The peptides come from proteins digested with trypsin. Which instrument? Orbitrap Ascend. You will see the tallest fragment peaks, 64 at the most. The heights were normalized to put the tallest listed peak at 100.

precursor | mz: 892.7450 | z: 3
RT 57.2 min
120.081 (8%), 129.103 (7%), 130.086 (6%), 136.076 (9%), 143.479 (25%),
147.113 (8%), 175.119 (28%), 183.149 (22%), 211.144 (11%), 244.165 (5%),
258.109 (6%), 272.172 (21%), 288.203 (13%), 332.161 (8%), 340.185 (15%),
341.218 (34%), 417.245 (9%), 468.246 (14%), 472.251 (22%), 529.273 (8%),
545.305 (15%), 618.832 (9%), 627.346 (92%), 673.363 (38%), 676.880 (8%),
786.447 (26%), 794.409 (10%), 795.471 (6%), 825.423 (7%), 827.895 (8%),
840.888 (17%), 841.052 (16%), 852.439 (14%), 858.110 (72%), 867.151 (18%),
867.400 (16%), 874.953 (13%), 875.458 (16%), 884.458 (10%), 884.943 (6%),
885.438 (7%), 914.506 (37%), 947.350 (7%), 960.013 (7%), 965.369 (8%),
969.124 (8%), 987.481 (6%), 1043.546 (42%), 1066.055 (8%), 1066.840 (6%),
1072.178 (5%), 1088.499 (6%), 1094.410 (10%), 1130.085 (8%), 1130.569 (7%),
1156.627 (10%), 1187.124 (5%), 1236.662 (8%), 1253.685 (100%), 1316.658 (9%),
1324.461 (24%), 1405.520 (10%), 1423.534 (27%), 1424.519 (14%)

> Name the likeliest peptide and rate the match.
MWSGEDSTAEDDVPLEQIQQEIR
ID confidence: 99%
Alternatives: none

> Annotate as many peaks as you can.
* 175.119 = y1
* 183.149 = int PL-CO
* 211.144 = int PL
* 258.109 = int EQ
* 288.203 = y2
* 340.185 = int PLE
* 417.245 = y3
* 468.246 = int PLEQ
* 545.305 = y4
* 618.832 = y10-NH3^2+
* 627.346 = y10^2+
* 673.363 = y5
* 676.880 = y11^2+
* 786.447 = y6
* 914.506 = y7
* 947.350 = b9-H2O
* 965.369 = b9
* 1043.546 = y8
* 1094.410 = b10
* 1156.627 = y9
* 1236.662 = y10-NH3
* 1253.685 = y10
* 1324.461 = b12
* 1405.520 = b13-H2O
* 1423.534 = b13

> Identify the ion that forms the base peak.
The ion y10 gives the peak at m/z 1253.685; it corresponds to the last 10 residues (PLEQIQQEIR), charge 1+.

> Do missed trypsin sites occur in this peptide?
The peptide contains none.

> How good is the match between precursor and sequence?
Calculated m/z: 892.7413; error: +4.1 ppm.

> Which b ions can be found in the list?
b9, b10, b12 and b13.